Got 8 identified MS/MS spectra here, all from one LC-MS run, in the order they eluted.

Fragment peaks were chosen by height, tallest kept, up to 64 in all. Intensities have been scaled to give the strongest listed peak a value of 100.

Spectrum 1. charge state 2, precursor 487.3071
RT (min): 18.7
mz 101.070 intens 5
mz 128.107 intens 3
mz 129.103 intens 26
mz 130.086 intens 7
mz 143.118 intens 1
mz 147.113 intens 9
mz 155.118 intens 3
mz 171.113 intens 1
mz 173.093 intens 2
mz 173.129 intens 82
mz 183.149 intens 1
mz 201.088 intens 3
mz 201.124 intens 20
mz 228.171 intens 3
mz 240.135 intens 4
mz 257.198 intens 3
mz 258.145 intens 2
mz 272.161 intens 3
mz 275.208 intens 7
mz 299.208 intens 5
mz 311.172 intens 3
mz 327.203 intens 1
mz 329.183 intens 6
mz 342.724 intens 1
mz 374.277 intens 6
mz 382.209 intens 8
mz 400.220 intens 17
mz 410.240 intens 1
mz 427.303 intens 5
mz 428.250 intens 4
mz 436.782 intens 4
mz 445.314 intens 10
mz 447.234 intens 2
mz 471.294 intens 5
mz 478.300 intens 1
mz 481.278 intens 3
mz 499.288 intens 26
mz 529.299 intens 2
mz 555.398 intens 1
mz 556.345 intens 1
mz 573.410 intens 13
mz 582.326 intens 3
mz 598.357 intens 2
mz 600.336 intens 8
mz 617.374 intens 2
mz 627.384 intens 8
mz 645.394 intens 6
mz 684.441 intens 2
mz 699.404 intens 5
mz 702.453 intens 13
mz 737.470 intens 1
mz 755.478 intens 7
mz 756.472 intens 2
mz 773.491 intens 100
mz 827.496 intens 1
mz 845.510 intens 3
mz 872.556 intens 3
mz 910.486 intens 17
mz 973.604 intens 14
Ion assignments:
y1 +K 147.11
y2 +K 275.21
y3 +V 374.28
y4 +A 445.31
y5 +K 573.41
y6 +E 702.45
y7 +A 773.49
y8 +V 872.56
y8 2+ 436.78
b2 +TV 201.12
b3 +A 272.16
b5 +EK 529.30
b6 +A 600.34
b7 +V 699.40
b8 +K 827.50
y1-H2O 129.10
y1-NH3 130.09
y2-H2O 257.20
y4-H2O 427.30
y6-H2O 684.44
y6-H2O 2+ 342.72
y7-H2O 755.48
b6-H2O 582.33
a2 173.13
parent-H2O 2+ 478.30
parent 973.60
internal-VA-CO 143.12
internal-VA 171.11
internal-AE-CO 173.09
internal-AE 201.09
internal-VK 228.17
internal-EK-H2O 240.14
internal-EK 258.15
internal-KAV 299.21
internal-AEK-H2O 311.17
internal-AEK 329.18
internal-AEKA 400.22
internal-VAEK 428.25
Peptide call: TVAEKAVKK
ID confidence: 0.99

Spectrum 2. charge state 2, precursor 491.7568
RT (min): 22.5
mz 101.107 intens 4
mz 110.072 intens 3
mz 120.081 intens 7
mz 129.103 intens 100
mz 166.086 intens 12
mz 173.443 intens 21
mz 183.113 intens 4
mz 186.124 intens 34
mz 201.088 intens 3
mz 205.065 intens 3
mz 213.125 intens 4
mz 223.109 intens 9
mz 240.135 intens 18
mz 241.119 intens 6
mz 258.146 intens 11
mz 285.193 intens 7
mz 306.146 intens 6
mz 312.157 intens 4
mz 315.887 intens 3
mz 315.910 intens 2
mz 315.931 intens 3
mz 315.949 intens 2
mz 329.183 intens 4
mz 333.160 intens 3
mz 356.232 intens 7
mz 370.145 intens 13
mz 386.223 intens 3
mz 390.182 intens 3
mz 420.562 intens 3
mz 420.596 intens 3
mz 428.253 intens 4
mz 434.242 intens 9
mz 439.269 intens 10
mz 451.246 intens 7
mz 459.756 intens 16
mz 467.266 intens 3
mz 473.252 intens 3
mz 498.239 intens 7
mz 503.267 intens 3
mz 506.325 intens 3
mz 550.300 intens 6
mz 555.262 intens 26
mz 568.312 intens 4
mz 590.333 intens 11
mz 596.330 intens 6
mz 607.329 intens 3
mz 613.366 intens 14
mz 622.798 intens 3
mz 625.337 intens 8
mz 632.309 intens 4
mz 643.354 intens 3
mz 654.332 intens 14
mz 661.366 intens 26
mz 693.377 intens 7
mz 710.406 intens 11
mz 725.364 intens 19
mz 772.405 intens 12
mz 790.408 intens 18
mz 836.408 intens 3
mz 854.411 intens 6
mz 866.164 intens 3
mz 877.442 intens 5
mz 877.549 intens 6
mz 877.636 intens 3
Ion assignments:
y1 +F 166.09
y2 +G 223.11
y3 +M[+15.9949] 370.15
y4 +K 498.24
y5 +G 555.26
y6 +V 654.33
y7 +A 725.36
y8 +E 854.41
b2 +KE 258.15
b3 +A 329.18
b4 +V 428.25
b6 +GK 613.37
y3-CH4SO 306.15
y4-CH4SO 434.24
y6-CH4SO 590.33
y7-CH4SO 661.37
y8-CH4SO 790.41
y8-H2O 836.41
b2-H2O 240.14
b2-NH3 241.12
b3-NH3 312.16
b5-H2O 467.27
a1 101.11
parent-CH4SO 2+ 459.76
internal-VGK 285.19
internal-GKM[+15.9949] 333.16
internal-AVGK 356.23
internal-GKM[+15.9949]G 390.18
imm F 120.08
Peptide call: KEAVGKM[+15.9949]GF
ID confidence: 0.99

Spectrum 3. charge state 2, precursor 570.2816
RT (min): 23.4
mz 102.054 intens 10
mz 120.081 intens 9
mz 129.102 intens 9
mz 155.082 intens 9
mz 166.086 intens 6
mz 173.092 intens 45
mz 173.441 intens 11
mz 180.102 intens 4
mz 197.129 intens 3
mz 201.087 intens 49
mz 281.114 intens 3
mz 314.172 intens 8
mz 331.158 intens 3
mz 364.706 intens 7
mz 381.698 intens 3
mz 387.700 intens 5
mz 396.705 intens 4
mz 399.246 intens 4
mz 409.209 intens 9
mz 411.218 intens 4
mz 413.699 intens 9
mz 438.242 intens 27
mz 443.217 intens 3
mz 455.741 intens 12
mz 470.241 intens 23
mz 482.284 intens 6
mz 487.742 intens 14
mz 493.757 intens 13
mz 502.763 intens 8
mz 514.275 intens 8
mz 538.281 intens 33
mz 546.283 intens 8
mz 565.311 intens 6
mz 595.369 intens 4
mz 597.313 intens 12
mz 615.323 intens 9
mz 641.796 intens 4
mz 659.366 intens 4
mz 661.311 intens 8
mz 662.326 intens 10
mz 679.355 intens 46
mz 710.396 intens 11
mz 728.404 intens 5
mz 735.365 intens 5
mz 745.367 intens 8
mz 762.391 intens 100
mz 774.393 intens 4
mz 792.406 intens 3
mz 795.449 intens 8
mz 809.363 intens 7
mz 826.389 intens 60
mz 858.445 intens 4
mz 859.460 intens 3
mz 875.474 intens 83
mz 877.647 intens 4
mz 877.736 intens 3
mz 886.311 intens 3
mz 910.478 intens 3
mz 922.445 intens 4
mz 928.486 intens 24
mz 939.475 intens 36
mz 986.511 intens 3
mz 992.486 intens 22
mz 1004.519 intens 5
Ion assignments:
y1 +F 166.09
y2 +D 281.11
y3 +K 409.21
y4 +R 565.31
y5 +N 679.36
y6 +M[+15.9949] 826.39
y6 2+ 413.70
y7 +I 939.48
y7 2+ 470.24
b2 +AE 201.09
b3 +I 314.17
b8 2+ 487.74
y5-NH3 662.33
y6-CH4SO 762.39
y6-NH3 809.36
y6-CH4SO 2+ 381.70
y7-CH4SO 875.47
y7-NH3 922.45
y7-CH4SO 2+ 438.24
y8-CH4SO 1004.52
b7-CH4SO 795.45
b8-CH4SO 910.48
a2 173.09
parent-CH4SO 2+ 538.28
internal-NRK 399.25
internal-NRKD 514.28
internal-M[+15.9949]NRK 546.28
imm E 102.05
imm F 120.08
Peptide call: AEIM[+15.9949]NRKDF
ID confidence: 0.99

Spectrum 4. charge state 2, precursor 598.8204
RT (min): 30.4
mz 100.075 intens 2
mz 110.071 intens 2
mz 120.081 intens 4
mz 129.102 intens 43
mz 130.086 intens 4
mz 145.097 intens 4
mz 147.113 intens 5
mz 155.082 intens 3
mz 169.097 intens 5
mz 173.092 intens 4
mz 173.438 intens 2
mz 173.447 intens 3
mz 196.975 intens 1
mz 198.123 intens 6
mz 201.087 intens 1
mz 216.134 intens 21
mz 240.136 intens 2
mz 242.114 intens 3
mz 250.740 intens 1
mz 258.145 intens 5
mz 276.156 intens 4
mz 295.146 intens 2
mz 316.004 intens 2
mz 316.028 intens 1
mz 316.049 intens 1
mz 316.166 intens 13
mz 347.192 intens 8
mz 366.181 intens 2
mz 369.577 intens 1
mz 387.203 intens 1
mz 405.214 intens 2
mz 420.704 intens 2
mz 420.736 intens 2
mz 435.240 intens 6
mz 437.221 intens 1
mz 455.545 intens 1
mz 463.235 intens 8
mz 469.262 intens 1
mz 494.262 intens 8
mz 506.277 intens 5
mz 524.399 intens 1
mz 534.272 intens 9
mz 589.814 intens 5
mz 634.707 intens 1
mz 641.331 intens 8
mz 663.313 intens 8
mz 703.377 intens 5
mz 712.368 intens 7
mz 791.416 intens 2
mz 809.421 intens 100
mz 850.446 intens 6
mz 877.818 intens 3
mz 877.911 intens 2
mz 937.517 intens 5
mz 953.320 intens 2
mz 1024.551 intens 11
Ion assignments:
y1 +K 147.11
y2 +E 276.16
y3 +A 347.19
y4 +F 494.26
y5 +F 641.33
y6 +A 712.37
y7 +P 809.42
y7 2+ 405.21
y8 +K 937.52
y8 2+ 469.26
y9 +S 1024.55
b2 +AT 173.09
b7 703.38
b8 +F 850.45
y1-H2O 129.10
y1-NH3 130.09
y2-H2O 258.15
y7-H2O 791.42
b2-H2O 155.08
b3-H2O 242.11
a2 145.10
parent-H2O 2+ 589.81
internal-PA 169.10
internal-SK-H2O 198.12
internal-AE 201.09
internal-SK 216.13
internal-FF 295.15
internal-PAF 316.17
internal-AFF 366.18
internal-AFFA 437.22
internal-PAFF 463.24
internal-PAFFA 534.27
internal-PAFFAE 663.31
imm F 120.08
Peptide call: ATSKPAFFAEK
ID confidence: 0.99

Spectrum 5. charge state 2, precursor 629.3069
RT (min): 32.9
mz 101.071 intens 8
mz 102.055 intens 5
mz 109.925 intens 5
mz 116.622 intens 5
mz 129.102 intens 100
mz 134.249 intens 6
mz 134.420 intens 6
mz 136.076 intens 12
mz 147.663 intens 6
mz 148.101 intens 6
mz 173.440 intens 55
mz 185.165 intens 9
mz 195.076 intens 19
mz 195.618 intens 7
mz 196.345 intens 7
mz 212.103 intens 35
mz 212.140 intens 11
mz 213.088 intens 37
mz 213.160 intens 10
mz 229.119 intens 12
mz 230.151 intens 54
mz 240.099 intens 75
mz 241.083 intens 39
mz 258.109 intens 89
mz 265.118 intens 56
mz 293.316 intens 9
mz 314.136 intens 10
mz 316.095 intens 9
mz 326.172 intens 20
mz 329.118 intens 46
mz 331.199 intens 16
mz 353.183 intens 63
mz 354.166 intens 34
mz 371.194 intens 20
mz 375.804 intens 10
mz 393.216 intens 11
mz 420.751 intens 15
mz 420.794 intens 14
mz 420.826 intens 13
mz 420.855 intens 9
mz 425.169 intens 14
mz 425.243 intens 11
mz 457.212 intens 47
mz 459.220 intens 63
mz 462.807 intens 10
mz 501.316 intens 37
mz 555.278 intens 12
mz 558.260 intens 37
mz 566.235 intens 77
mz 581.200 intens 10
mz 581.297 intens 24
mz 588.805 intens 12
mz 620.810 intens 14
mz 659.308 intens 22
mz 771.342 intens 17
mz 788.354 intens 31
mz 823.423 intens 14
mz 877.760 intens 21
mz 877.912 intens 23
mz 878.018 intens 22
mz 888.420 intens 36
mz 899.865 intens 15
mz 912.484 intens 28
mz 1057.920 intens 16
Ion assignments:
y2 +M[+15.9949]Y 329.12
y3 +K 457.21
y4 +T 558.26
y5 +T 659.31
y6 +E 788.35
b2 +QE 258.11
b3 +I 371.19
y2-CH4SO 265.12
y3-CH4SO 393.22
y7-CH4SO 823.42
b2-H2O 240.10
b2-NH3 241.08
b3-H2O 353.18
b3-NH3 354.17
b5-H2O 581.30
a1 101.07
internal-TTK 331.20
imm E 102.06
imm Y 136.08
Peptide call: QEIVETTKM[+15.9949]Y
ID confidence: 0.99

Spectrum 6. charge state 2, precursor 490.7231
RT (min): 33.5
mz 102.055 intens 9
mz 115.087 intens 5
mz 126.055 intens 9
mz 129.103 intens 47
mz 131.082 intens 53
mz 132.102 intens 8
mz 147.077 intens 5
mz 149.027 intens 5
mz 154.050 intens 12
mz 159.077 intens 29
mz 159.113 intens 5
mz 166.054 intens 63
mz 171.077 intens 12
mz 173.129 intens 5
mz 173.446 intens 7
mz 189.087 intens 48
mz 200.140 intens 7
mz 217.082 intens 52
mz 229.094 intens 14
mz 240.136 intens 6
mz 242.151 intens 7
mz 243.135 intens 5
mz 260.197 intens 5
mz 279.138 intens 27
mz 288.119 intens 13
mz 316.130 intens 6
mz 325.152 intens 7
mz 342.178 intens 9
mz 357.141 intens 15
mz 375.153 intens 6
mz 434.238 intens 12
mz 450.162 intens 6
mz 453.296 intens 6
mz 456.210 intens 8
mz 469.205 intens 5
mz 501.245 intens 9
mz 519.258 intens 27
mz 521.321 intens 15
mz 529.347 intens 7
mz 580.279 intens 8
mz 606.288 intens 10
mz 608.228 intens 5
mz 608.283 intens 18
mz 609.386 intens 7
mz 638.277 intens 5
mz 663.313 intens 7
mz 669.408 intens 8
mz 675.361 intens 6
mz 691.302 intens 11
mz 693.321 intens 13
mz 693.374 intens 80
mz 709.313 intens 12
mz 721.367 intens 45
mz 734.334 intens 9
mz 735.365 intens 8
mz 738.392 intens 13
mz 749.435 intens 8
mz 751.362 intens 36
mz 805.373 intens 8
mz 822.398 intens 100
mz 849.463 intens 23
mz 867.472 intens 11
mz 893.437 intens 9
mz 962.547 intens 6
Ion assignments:
y1 +M[+15.9949] 166.05
y2 +L 279.14
y5 +VNN 606.29
y6 +S 693.32
b2 +SE 217.08
b3 +A 288.12
b4 +S 375.15
b4-H2O 357.14
b5-H2O 456.21
a2 189.09
internal-NNL 342.18
imm E 102.06
Peptide call: SEASVNNLM[+15.9949]
ID confidence: 0.99

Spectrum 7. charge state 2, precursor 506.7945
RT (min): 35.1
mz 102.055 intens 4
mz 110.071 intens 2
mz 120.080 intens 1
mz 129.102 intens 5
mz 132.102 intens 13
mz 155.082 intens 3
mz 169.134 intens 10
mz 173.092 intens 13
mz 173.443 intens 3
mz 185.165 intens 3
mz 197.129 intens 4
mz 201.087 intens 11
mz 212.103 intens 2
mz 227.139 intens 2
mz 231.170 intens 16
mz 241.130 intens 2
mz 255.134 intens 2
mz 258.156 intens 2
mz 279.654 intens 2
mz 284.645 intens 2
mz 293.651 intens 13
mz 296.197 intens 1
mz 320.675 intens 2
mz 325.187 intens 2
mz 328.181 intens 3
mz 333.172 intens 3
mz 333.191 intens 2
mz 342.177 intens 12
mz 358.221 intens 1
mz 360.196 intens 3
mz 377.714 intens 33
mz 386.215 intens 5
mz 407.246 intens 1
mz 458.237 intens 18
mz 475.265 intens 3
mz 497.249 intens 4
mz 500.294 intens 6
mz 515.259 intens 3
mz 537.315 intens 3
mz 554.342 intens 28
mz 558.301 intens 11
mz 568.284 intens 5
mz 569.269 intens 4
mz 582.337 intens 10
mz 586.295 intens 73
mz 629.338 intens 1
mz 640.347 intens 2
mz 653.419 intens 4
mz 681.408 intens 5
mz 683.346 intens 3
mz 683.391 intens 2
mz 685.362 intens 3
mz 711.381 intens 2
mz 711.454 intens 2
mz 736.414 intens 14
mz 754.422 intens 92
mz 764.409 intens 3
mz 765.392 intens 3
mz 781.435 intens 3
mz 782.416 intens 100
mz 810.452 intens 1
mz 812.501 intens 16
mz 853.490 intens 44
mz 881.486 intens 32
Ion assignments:
y1 +I 132.10
y2 +V 231.17
y6 711.45
y7 +T 812.50
b2 +AE 201.09
b4 +TR 458.24
b5 +Q 586.30
b5 2+ 293.65
b6 +P 683.35
b6 2+ 342.18
b7 +V 782.42
b8 +V 881.49
b5-H2O 568.28
b5-NH3 569.27
b5-H2O 2+ 284.65
b6-H2O 2+ 333.17
b7-H2O 764.41
b7-NH3 765.39
a2 173.09
a5 558.30
a7 754.42
a8 853.49
internal-PV-CO 169.13
internal-PV 197.13
internal-TR 258.16
internal-PVV 296.20
internal-QPV 325.19
internal-TRQ 386.22
internal-ETRQ 515.26
imm E 102.06
Peptide call: AETRQPVVI
ID confidence: 0.99

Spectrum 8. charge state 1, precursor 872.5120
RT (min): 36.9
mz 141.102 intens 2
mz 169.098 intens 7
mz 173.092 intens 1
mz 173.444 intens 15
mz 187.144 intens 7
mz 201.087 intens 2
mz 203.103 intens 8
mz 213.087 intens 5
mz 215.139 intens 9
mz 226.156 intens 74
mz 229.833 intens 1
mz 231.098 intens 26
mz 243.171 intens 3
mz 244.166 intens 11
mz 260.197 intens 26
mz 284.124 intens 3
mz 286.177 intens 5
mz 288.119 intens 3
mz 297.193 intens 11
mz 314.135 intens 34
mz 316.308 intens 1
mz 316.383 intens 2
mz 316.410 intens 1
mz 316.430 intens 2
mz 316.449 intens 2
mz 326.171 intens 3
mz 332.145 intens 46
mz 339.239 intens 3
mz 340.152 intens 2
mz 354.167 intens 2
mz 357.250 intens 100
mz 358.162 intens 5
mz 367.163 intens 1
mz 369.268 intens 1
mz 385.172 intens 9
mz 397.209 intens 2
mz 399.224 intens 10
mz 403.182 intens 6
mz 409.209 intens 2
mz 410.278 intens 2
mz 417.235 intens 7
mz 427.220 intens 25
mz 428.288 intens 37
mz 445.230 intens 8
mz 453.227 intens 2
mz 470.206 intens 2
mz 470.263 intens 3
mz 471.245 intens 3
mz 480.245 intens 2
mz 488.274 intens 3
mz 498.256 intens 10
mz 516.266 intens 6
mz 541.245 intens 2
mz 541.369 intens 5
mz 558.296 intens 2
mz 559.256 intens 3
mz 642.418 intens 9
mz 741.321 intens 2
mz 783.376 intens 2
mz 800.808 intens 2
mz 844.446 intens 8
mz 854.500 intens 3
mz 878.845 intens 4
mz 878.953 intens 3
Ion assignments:
y2 +KI 260.20
y3 +P 357.25
y4 +A 428.29
y5 +I 541.37
y6 +T 642.42
b2 +TE 231.10
b3 +T 332.15
b4 +I 445.23
b5 +A 516.27
y3-H2O 339.24
y4-H2O 410.28
b4-H2O 427.22
b5-H2O 498.26
a2 203.10
a4 417.24
a5 488.27
parent-H2O 854.50
internal-AP-CO 141.10
internal-AP 169.10
internal-TI-CO 187.14
internal-TI 215.14
internal-PK 226.16
internal-TIA 286.18
internal-APK 297.19
Peptide call: TETIAPKI
ID confidence: 0.99

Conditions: Sampled organism(s): Homo sapiens. There was no protease digestion in this experiment. Note that the instrument was Orbitrap Fusion.